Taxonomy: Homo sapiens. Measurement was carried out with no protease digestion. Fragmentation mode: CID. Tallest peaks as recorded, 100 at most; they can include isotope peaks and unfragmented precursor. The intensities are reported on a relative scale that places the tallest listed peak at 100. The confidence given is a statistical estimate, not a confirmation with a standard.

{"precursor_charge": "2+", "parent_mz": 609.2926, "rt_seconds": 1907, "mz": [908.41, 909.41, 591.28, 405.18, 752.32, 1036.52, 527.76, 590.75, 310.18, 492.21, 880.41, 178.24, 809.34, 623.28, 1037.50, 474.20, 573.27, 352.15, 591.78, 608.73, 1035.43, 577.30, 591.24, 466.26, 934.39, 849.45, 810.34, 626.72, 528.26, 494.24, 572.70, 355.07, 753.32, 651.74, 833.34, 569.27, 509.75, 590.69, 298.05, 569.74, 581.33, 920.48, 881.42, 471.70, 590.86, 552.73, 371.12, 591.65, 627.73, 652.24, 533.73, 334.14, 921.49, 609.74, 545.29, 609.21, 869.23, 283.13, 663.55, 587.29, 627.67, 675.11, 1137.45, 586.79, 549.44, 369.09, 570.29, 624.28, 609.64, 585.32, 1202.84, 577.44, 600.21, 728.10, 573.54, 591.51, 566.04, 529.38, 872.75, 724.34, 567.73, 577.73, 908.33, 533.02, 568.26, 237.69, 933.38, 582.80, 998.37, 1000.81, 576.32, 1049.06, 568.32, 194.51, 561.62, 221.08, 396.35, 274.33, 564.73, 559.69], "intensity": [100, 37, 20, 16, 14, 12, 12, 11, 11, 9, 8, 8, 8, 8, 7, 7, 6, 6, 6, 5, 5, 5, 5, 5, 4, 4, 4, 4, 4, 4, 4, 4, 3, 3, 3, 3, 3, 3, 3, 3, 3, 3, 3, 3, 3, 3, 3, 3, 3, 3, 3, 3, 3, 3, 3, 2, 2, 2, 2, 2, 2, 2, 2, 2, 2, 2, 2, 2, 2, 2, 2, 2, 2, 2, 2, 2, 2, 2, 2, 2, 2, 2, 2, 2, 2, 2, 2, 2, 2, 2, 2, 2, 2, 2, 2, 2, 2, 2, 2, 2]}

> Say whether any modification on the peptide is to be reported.
Yes (cyclisation to pyroglutamate on the N-terminus).

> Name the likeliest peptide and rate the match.
[Gln->pyro-Glu]-QPREEEGVKY, probability 99%

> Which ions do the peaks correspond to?
310.18	y(2)
466.26	y(4)
494.24	b(4)
509.75	b(9)-H2O(2+)
577.30	y(5)-H2O
623.28	b(5)
624.28	b(5) 13C
724.34	y(6)
752.32	b(6)
753.32	b(6) 13C
809.34	b(7)
810.34	b(7) 13C
880.41	a(8)
881.42	a(8) 13C
908.41	b(8)
909.41	b(8) 13C

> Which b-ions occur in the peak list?
b4, b5, b6, b7 and b8.

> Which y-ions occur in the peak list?
y2, y4 and y6.